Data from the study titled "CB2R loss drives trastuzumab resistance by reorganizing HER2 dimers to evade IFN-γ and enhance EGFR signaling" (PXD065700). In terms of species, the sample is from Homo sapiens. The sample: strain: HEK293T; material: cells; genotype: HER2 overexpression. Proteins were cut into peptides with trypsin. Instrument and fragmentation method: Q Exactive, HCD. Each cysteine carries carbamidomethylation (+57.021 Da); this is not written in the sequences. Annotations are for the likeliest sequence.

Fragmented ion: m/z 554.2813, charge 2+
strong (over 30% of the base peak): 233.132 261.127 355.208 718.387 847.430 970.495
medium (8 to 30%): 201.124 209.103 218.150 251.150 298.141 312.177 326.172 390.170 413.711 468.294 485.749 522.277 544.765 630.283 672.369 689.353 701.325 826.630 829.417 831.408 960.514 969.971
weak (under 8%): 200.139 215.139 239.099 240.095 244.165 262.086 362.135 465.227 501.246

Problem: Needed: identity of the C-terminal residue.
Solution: Lysine (K).

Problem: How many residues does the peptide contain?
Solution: Number of residues: 9.

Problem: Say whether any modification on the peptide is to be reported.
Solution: Yes, oxidation on M1.

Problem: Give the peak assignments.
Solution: y2-H2O 200.139, y2-NH3 201.124, int. HA 209.103, y2 218.150, a2 233.132, int. LH 251.150, b2 261.127, b3-CH4SO 326.172, y3 355.208, b3 390.170, y4 468.294, int. SYLH 501.246, prec-CH4SO^2 522.277, b6-CH4SO 689.353, y6 718.387, y7-H2O 829.417, y7 847.430, y8 960.514

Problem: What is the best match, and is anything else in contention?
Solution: M(ox)LESYLHAK
Estimated probability: 0.99

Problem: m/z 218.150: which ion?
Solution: You are looking at y2 at m/z 218.150, which corresponds to the last 2 residues (AK), charge 1+.

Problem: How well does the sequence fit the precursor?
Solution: Computed m/z 554.2788, giving +4.5 ppm error.

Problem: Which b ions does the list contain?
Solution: b2 and b3.

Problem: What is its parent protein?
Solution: Histone-arginine methyltransferase CARM1 (CARM1, Q86X55), residues 268 to 276.